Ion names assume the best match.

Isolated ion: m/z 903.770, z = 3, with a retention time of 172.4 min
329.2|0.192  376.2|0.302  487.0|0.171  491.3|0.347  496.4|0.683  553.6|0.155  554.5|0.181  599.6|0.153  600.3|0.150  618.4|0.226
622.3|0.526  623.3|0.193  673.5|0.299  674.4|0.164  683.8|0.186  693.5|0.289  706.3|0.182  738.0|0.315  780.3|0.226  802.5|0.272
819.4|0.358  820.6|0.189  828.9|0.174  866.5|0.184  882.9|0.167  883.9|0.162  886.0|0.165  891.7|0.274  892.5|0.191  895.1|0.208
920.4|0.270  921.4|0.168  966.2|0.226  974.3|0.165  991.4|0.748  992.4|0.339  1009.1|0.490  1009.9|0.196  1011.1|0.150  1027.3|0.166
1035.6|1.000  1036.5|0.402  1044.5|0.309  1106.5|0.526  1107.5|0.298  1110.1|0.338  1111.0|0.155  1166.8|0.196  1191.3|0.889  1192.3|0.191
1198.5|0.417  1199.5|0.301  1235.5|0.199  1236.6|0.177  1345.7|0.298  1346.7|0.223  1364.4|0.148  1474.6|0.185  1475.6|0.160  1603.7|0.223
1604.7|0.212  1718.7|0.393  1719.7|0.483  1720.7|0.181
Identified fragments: y1 (376.2); y2 (491.3); y3 (622.3); y4 (693.5); y5 (780.3); y7 (991.4); y7²⁺ (496.4); y8 (1106.5); y9 (1235.5); y9²⁺ (618.4); b4 (706.3); b5 (819.4); b6 (920.4); b8 (1198.5); b9 (1345.7); b9²⁺ (673.5); b10 (1474.6); b10²⁺ (738.0); b11 (1603.7); b11²⁺ (802.5); b12 (1718.7); b15²⁺ (1009.1); b16²⁺ (1044.5); b17²⁺ (1110.1); y12-H2O²⁺ (828.9); b7 or b16-H2O²⁺ (1035.6); y3 13C (623.3); b5 13C (820.6); b6 13C (921.4); y7 13C (992.4); y8 13C (1107.5); b8 13C (1199.5); y9 13C (1236.6); b9 13C (1346.7); b10 13C (1475.6); b11 13C (1604.7); b12 13C (1719.7)
Call: (tmt)-SEFLLTDYFEEDPNSAMDK(tmt) 0.99
Modified residues: a TMT 6/10/11-plex tag on the N-terminus and a TMT 6/10/11-plex tag on K19
Formula: C115[13C]8H183N23[15N]2O41S
Explained intensity: 68%
Source protein: Nostrin (NOSTRIN, Q8IVI9)
Residues: 277-295
Organism: Homo sapiens
Neutral mass: 2708.288 Da

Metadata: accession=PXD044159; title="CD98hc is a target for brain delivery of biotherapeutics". Organism of origin: Homo sapiens. The digest was prepared with trypsin. Mass spectrometer Orbitrap Fusion, fragmentation CID. The fragment scans are low resolution (about ±0.5 m/z).